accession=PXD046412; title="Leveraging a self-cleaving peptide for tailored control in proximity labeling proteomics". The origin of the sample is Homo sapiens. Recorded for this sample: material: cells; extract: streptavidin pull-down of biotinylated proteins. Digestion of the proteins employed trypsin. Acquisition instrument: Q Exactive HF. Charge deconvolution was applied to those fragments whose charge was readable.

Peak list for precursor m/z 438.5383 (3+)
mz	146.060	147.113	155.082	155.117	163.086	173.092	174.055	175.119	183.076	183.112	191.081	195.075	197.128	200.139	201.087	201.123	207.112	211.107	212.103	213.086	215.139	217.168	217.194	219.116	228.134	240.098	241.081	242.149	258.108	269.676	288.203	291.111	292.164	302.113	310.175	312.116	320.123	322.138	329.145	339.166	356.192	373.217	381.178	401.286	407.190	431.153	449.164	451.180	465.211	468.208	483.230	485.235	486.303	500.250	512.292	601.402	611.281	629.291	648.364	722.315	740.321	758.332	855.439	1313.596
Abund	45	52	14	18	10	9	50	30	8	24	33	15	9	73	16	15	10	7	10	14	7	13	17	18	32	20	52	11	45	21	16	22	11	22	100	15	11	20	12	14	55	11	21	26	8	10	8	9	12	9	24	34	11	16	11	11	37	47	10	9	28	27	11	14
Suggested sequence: NLQEAEEW(kyn)YK
Posterior probability: 90%
Elemental formula: C58H84N14O21; Error: -0.4 ppm; Observed mass: 1312.593 Da; Order taken from the database: N1-L2
Assignments: 147.113 -> y1, 200.139 -> a2, 211.107 -> b2-NH3, 228.134 -> b2, 292.164 -> y2-H2O, 310.175 -> y2, 329.145 -> int QEA, 339.166 -> b3-NH3, 356.192 -> b3, 431.153 -> int EEW(kyn)-H2O, 449.164 -> int EEW(kyn), 468.208 -> b4-NH3, 485.235 -> b4, 500.250 -> y3, 611.281 -> y4-H2O, 629.291 -> y4, 740.321 -> y5-H2O, 758.332 -> y5, 1313.596 -> p